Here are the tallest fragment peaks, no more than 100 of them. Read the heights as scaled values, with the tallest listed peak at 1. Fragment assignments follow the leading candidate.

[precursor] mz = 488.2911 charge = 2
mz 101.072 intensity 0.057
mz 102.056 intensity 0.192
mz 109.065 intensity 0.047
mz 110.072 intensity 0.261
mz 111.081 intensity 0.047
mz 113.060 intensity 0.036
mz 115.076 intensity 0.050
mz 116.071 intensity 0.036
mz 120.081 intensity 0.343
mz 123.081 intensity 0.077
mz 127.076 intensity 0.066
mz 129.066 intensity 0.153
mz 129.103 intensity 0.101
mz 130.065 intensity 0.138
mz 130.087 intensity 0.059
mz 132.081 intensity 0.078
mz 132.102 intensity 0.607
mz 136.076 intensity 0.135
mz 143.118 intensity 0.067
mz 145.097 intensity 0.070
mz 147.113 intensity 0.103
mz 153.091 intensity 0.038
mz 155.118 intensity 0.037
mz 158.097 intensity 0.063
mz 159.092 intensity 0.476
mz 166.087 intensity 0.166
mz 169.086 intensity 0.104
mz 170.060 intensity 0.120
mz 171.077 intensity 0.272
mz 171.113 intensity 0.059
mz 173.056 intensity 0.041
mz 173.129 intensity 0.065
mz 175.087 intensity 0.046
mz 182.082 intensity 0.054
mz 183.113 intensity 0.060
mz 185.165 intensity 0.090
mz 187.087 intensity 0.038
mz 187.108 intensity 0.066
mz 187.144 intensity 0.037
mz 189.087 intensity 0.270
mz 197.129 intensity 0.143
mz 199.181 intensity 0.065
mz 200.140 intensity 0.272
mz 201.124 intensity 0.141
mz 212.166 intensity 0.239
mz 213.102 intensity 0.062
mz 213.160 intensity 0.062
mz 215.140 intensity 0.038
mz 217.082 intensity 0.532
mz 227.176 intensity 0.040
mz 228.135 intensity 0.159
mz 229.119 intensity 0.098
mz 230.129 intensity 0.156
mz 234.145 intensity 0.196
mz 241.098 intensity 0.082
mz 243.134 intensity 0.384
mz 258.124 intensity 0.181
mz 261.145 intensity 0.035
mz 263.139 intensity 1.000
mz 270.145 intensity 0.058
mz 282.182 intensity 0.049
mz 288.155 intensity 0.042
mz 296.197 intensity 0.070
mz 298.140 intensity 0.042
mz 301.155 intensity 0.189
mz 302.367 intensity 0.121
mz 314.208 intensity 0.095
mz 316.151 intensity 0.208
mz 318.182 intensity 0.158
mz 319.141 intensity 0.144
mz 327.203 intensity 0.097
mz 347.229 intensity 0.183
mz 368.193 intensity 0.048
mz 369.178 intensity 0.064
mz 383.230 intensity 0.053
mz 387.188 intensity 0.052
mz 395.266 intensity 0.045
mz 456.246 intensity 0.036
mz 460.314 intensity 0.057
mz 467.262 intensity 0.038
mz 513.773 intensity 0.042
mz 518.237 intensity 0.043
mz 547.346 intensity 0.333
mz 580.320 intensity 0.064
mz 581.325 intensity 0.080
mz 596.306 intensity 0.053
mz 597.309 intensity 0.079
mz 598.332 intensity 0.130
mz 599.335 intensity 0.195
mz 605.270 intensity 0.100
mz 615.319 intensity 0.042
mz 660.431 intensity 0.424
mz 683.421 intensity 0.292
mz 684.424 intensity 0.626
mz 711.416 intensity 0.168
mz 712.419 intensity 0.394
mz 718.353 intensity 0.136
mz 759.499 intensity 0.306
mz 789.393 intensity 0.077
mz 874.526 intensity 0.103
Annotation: 147.113: y1 +K, 234.145: y2 +S, 347.229: y3 +L, 460.314: y4 +I, 547.346: y5 +S, 660.431: y6 +L, 759.499: y7 +V, 874.526: y8 +D, 217.082: b2 +TD, 316.151: b3 +V, 129.103: y1-H2O, 130.087: y1-NH3, 298.140: b3-H2O, 189.087: a2, 288.155: a3, 296.197: int. LSI-H2O, 314.208: int. LSI
First choice: TDVLSILSK
Est. probability: 99%
Modified residues: none; Calculated monoisotopic mass: 974.5648 Da; Error: +2.9 ppm; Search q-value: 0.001; Stretches of unproven order: none

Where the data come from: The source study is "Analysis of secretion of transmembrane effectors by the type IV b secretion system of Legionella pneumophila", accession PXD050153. Organism(s): Legionella pneumophila. Protease for the digest: trypsin. Recorded with HCD fragmentation (instrument: Q Exactive).